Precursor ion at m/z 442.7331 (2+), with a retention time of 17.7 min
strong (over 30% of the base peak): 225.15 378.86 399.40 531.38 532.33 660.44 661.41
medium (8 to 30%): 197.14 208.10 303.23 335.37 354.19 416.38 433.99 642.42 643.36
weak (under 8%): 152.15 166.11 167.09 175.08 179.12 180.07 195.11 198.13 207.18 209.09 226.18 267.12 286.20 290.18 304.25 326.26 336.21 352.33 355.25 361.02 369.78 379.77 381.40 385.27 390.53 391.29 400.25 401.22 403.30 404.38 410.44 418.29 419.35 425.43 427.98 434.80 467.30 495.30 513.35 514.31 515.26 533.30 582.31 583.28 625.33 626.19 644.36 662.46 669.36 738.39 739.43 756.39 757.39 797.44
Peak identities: 197.14 is a2, 207.18 is b2-H2O, 208.10 is b2-NH3, 225.15 is b2, 303.23 is y2, 354.19 is b3, 355.25 is b3 13C, 399.40 is y6++, 418.29 is y3, 419.35 is y3 13C, 433.99 is precursor-H2O++, 467.30 is b4, 514.31 is y4-NH3, 515.26 is y4-NH3 13C, 531.38 is y4, 582.31 is b5, 583.28 is b5 13C, 642.42 is y5-H2O, 660.44 is y5, 661.41 is y5 13C
Leading candidate: SHEIDRK
Probability: 99%
Could also be: n/a
Formula: C36H61N13O13 | Precursor error: +0.5 ppm | Cleavages seen: 5 of 6 | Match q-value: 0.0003 | Residues whose order the peaks leave open: R6-K7

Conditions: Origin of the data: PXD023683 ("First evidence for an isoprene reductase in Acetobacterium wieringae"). Sample details: organism: enrichment culture (Acetobacterium wieringae and Comamonas sp.); material: cells; medium: H2/bicarbonate minimal medium; treatment: isoprene; time: 10 days. The sample was digested using trypsin. The peptide ions were fragmented by HCD; the mass spectrometer was Orbitrap Fusion Lumos. Fragment tolerance: 0.5 m/z.